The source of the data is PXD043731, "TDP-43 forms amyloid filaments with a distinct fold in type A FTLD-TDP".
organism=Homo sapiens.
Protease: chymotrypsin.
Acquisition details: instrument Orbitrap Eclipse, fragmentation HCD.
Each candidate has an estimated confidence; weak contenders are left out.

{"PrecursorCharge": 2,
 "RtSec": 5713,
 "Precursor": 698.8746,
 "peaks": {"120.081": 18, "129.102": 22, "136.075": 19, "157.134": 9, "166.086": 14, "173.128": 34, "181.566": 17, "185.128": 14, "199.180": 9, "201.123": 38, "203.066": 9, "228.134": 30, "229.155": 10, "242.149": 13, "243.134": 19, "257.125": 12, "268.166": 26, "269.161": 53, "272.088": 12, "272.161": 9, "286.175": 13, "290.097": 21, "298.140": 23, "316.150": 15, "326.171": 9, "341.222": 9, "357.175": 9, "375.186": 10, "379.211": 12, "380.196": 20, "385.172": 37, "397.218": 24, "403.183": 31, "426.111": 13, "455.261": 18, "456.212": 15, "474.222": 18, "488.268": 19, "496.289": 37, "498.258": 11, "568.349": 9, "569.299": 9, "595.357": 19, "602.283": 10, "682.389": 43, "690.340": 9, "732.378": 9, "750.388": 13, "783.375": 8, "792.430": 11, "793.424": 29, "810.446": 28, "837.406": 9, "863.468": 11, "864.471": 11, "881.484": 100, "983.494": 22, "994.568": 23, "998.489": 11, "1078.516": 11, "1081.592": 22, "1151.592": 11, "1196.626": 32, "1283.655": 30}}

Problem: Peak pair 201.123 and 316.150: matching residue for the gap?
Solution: The spacing comes out at 115.027. That corresponds to aspartate (D), residue mass 115.027.

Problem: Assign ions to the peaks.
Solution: y2 +HL 269.161; y3 +Q 397.218; y4 +V 496.289; y5 +V 595.357; y6 +S 682.389; y7 +Q 810.446; y8 +A 881.484; y9 +L 994.568; y10 +S 1081.592; y11 +D 1196.626; y12 +S 1283.655; b2 +IS 201.123; b3 +D 316.150; b4 +S 403.183; y3-18 379.211; y3-17 380.196; y7-18 792.430; y7-17 793.424; y8-18 863.468; b3-18 298.140; b4-18 385.172; b5-18 498.258; a2 173.128; a4 375.186; int. LA-28 157.134; int. LA 185.128; int. SD 203.066; int. VQ 228.134; int. SVV-18 268.166; int. SDS-18 272.088; int. SLA 272.161; int. SVV 286.175; int. SDS 290.097; y8-18 iso1 864.471

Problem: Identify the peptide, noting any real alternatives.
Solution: ISDSLAQSVVQHL
Assignment confidence: 99%

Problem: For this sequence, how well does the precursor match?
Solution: Theory gives m/z 698.8752; the error is then -0.8 ppm.